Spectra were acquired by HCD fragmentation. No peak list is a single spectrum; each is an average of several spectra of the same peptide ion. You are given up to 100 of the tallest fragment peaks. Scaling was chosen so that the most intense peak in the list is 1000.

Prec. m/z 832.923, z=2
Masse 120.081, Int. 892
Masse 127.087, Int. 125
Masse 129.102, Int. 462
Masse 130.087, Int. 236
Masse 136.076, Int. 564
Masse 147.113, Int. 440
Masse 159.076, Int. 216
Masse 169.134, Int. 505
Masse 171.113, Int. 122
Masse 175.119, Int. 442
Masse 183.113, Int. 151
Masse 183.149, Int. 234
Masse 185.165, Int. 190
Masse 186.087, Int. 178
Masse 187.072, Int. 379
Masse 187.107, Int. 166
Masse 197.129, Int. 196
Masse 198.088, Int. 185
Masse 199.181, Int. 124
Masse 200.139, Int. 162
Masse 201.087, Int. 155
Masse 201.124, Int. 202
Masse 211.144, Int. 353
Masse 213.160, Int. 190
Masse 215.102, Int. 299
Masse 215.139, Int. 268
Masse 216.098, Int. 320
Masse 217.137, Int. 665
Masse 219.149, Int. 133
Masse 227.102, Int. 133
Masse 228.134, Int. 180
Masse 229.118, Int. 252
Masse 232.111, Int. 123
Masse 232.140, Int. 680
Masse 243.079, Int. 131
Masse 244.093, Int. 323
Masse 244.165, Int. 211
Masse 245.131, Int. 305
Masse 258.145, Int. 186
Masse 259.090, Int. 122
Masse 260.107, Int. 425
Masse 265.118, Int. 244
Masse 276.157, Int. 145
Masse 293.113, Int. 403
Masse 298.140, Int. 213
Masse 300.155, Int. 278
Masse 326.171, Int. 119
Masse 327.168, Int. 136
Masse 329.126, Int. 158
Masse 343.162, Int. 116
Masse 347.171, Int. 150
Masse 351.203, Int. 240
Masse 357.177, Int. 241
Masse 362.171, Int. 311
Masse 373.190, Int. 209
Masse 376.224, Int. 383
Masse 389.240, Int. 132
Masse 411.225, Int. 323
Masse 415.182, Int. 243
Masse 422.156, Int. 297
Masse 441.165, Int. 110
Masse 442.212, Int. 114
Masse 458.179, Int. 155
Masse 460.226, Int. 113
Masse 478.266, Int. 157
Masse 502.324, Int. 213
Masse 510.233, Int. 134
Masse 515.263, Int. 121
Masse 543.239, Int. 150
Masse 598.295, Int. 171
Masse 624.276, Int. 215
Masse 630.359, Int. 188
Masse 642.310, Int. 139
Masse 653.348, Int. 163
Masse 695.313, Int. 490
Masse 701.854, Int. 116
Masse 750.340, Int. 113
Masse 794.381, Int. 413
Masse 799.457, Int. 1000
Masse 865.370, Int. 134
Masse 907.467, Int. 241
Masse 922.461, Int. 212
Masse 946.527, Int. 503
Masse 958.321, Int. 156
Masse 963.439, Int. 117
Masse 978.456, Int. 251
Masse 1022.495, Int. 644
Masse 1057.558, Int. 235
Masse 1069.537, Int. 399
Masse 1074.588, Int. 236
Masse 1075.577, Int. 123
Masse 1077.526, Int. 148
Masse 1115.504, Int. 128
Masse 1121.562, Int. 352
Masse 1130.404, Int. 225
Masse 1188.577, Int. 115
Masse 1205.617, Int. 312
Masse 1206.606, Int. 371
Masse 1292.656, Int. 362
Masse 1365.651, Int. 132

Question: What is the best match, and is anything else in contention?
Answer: IMQSMQFPAELIEK - 0.99

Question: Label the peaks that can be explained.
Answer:
  147.11 y1
  276.16 y2
  389.24 y3
  502.32 y4
  799.46 y7
  946.53 y8
  1074.59 y9
  1205.62 y10
  1292.66 y11
  245.13 b2
  373.19 b3
  460.23 b4
  963.44 b8
  129.10 y1-H2O
  130.09 y1-NH3
  258.15 y2-H2O
  1057.56 y9-NH3
  701.85 y12-H2O 2+
  442.21 b4-H2O
  217.14 a2
  298.14 int(PAE)
  411.23 int(PAEL)
  653.35 int(PAELIE)
  120.08 Imm-F
  1075.58 y9 13C
  1206.61 y10 13C